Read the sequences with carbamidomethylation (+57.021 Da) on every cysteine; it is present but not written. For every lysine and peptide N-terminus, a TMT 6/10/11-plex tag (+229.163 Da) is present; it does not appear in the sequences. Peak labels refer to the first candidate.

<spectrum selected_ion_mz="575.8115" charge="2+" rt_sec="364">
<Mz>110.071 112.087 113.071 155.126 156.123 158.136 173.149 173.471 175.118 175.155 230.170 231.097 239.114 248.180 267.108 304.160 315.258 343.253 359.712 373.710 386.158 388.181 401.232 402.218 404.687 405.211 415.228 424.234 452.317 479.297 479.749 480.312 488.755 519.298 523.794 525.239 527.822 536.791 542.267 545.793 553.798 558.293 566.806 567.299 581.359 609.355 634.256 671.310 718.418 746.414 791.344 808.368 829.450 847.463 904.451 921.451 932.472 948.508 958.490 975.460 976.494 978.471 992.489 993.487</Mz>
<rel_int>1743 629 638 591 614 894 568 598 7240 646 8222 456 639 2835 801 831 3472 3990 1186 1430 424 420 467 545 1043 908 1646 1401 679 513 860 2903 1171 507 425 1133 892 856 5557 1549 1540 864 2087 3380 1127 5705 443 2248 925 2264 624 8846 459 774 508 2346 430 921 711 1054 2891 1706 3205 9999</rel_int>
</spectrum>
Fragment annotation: 175.118 is y1, 304.160 is y2, 405.211 is y3, 542.267 is y4, 671.310 is y5, 808.368 is y6, 404.687 is y6^2, 343.253 is b1, 480.312 is b2, 609.355 is b3, 746.414 is b4, 373.710 is b4^2, 847.463 is b5, 424.234 is b5^2, 488.755 is b6^2, 388.181 is y3-NH3, 525.239 is y4-NH3, 791.344 is y6-NH3, 829.450 is b5-H2O, 415.228 is b5-H2O^2, 958.490 is b6-H2O, 479.749 is b6-H2O^2, 315.258 is a1, 452.317 is a2, 581.359 is a3, 718.418 is a4, 566.806 is parent-H2O^2, 567.299 is parent-NH3^2, 231.097 is TE internal, 239.114 is HT internal, 267.108 is HE internal, 110.071 is Imm-H, 112.087 is Imm-R-NH3, 230.170 is whole tag
Call: IHEHTER, 99%
PTMs: only the fixed ones
Elemental formula: C46[13C]4H80N15[15N]O15
Calculated monoisotopic mass: 1149.6094 Da
Matched intensity: 65%
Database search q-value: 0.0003
Organism: Chaetomium thermophilum
Order not fixed by the main ion series: none

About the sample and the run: organism=Thermochaetoides thermophila. The sample: strain: CGMCC 3.17990; material: mycelium; medium: CCM medium; time: 3 days growth; temperature: 30, 50 and 55 °C mixed in one TMT set; fraction: 4. The digesting enzyme was trypsin. Measured on Q Exactive Plus (HCD).